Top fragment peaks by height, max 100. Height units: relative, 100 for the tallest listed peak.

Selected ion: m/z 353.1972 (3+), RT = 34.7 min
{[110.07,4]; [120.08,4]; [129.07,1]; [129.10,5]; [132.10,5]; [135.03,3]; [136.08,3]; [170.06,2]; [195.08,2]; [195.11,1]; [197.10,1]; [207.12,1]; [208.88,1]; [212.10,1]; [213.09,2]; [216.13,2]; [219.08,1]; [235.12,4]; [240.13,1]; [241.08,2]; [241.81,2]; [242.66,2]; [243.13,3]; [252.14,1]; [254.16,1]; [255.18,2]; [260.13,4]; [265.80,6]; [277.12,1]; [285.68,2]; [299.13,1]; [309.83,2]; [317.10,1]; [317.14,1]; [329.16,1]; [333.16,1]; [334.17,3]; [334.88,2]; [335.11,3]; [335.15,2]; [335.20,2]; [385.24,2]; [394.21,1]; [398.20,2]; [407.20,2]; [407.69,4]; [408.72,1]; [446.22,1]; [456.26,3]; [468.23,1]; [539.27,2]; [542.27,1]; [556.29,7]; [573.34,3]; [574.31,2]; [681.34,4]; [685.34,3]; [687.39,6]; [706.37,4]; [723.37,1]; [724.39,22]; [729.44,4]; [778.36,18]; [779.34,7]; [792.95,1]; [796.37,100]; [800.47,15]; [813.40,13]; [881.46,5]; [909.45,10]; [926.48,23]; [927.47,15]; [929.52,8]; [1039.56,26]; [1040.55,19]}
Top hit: QEARGRDLL
Assignment confidence: high, 99%
Also possible: none in contention
Calculated monoisotopic mass: 1056.5676 Da | Bonds covered: 7 of 8 | Protein's organism: Homo sapiens | Observed mass: 1056.570 Da | Order not shown by the fragments: R6-D7
Fragment matches: y1+ (132.10) | y5+ (573.34) | y6+ (729.44) | y7+ (800.47) | y8+ (929.52) | b5+ (542.27) | b7+ (813.40) | b7++ (407.20) | b8+ (926.48) | y8-H2O++ (456.26) | b2-NH3+ (241.08) | b6-NH3+ (681.34) | b7-NH3+ (796.37) | b7-H2O++ (398.20) | b8-NH3+ (909.45) | int. GRD (329.16)

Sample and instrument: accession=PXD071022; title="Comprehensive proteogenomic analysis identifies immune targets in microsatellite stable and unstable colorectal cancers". The sample was obtained from Homo sapiens. The peptides were analyzed without enzymatic digestion. Spectra were acquired on Orbitrap Ascend.